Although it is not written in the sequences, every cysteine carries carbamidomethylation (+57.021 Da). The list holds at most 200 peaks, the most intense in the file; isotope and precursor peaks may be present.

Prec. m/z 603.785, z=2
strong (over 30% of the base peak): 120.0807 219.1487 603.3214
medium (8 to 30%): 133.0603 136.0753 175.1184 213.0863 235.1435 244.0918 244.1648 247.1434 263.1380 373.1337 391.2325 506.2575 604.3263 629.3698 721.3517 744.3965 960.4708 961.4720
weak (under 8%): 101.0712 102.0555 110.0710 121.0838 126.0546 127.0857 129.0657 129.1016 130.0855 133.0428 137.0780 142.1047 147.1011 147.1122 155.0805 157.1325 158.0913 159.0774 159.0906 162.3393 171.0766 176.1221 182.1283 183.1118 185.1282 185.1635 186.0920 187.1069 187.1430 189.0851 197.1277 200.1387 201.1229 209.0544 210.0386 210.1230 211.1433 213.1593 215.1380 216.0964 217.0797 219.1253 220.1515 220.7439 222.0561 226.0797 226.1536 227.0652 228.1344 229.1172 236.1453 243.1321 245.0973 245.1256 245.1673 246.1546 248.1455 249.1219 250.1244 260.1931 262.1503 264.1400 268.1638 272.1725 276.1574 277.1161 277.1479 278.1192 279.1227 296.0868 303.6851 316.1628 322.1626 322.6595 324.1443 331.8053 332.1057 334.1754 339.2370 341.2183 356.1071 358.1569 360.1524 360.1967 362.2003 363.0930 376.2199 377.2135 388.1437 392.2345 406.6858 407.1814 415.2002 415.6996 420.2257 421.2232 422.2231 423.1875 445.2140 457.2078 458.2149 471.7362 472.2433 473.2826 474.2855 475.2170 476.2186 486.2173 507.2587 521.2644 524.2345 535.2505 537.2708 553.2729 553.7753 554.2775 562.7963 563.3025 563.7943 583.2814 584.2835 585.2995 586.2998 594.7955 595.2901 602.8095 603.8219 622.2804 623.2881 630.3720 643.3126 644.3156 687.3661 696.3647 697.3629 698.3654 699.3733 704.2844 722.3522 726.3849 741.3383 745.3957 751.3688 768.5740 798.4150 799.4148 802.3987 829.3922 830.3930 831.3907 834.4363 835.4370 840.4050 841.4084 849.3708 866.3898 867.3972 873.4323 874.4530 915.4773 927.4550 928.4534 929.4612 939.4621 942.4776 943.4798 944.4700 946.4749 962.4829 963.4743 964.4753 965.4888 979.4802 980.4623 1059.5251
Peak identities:
  147.1122 y1 +K
  260.1931 y2 +L
  420.2257 y3 +C
  535.2505 y4 +D
  622.2804 y5 +S
  721.3517 y6 +V
  834.4363 y7 +L
  963.4743 y8 +E
  244.0918 b2 +DQ
  373.1337 b3 +E
  486.2173 b4 +L
  129.1016 y1-H2O
  130.0855 y1-NH3
  537.2708 y9-H2O++
  226.0797 b2-H2O
  227.0652 b2-NH3
  356.1071 b3-NH3
  216.0964 a2
  101.0712 immonium Q
  102.0555 immonium E
  133.0428 immonium C(cam)
  245.0973 b2 isotope
  623.2881 y5 isotope
  722.3522 y6 isotope
  835.4370 y7 isotope
  964.4753 y8 isotope
Peptide candidates:
1. DQELVSDCLK | firm, 99%
Matched intensity: 13%
Bonds covered: 8 of 9
Observed mass: 1205.555 Da
Order not fixed by the main ion series: D1-Q2
Likely also present: VYLWHETTR (2+, m/z 602.81): y1 175.1184, b2 263.1380, b3 376.2199, y3 377.2135, y4 506.2575, y5 643.3126, y6 829.3922, y7 942.4776

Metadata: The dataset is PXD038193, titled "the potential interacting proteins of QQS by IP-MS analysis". Organism of origin: Arabidopsis thaliana. Recorded for this sample: material: anthers; time: flower stage 12-15; genotype: wild type; extract: anti-FLAG immunoprecipitation. The enzyme used for digestion was trypsin. Instrument: LTQ; fragmentation: HCD.